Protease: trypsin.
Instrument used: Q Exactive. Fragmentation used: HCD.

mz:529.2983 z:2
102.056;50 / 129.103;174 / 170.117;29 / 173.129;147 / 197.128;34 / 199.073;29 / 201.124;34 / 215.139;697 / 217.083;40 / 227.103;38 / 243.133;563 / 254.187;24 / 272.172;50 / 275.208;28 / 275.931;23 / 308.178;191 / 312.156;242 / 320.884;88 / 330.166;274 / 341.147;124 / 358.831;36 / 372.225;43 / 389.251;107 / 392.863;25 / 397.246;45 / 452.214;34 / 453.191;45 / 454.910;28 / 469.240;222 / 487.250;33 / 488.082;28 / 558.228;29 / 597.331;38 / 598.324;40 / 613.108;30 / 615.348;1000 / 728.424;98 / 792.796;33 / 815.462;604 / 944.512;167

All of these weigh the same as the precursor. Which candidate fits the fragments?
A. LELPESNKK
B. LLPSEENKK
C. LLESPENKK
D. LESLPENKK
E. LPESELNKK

D - LESLPENKK. For the b and y ions, the match counts are 5 for A, 3 for B, 5 for C, 9 for D and 3 for E.

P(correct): 99%
Ion assignments: 275.208 -> y2; 389.251 -> y3; 615.348 -> y5; 308.178 -> y5 2+; 728.424 -> y6; 815.462 -> y7; 944.512 -> y8; 243.133 -> b2; 330.166 -> b3; 129.103 -> y1-H2O; 372.225 -> y3-NH3; 597.331 -> y5-H2O; 598.324 -> y5-NH3; 312.156 -> b3-H2O; 215.139 -> a2; 173.129 -> int. SL-CO; 199.073 -> int. ES-H2O; 201.124 -> int. SL; 217.083 -> int. ES; 227.103 -> int. PE; 341.147 -> int. PEN; 469.240 -> int. PENK; 102.056 -> E immonium